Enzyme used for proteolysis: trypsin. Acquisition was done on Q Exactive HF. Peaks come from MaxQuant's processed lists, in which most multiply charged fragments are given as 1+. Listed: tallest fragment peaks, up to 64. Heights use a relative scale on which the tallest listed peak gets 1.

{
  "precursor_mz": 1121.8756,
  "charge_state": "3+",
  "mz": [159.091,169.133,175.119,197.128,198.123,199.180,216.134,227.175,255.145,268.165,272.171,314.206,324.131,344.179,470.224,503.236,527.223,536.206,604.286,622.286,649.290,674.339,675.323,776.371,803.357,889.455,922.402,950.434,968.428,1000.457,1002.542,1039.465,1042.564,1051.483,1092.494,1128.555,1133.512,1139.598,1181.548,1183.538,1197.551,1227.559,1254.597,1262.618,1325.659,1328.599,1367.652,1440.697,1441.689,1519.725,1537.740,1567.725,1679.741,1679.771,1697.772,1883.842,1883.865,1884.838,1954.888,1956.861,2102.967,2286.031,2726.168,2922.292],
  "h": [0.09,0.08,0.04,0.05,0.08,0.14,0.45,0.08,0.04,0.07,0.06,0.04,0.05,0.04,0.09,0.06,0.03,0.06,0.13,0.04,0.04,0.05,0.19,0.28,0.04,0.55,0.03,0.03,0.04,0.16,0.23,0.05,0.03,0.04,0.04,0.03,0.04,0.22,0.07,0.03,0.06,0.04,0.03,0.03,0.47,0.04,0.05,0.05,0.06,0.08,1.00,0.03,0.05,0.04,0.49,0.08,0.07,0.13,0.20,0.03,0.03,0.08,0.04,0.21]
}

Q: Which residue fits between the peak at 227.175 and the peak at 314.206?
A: The residue matching the gap of 87.031 is serine (S), residue mass 87.032.

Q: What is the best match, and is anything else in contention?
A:
  LISKPVASDSTYFAWC[+57.0215]PDGEHILTATC[+57.0215]APR	0.99

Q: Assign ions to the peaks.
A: {"imm. W": 159.091, "internal PV-CO": 169.133, "y1": 175.119, "internal PV": 197.128, "internal SK-H2O": 198.123, "a2": 199.180, "internal SK": 216.134, "b2": 227.175, "y2-NH3": 255.145, "internal PVA": 268.165, "y2": 272.171, "b3": 314.206, "internal GEH": 324.131, "internal PVASD": 470.224, "y4": 503.236, "internal PDGEH": 536.206, "y5": 604.286, "internal PDGEHI": 649.290, "y6": 675.323, "y7": 776.371, "y8": 889.455, "y9": 1002.542, "y18++": 1051.483, "y10": 1139.598, "b21++": 1181.548, "y20++": 1183.538, "y12": 1325.659, "y13": 1440.697, "y13 13C": 1441.689, "y14-H2O": 1519.725, "y14": 1537.740, "y15-H2O": 1679.771, "y15": 1697.772, "y16": 1883.842, "y16 13C": 1884.838, "y17": 1954.888, "y26": 2922.292}

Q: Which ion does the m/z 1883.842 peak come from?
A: m/z 1883.842 = y16; the last 16 residues (WCPDGEHILTATCAPR), charge 1+.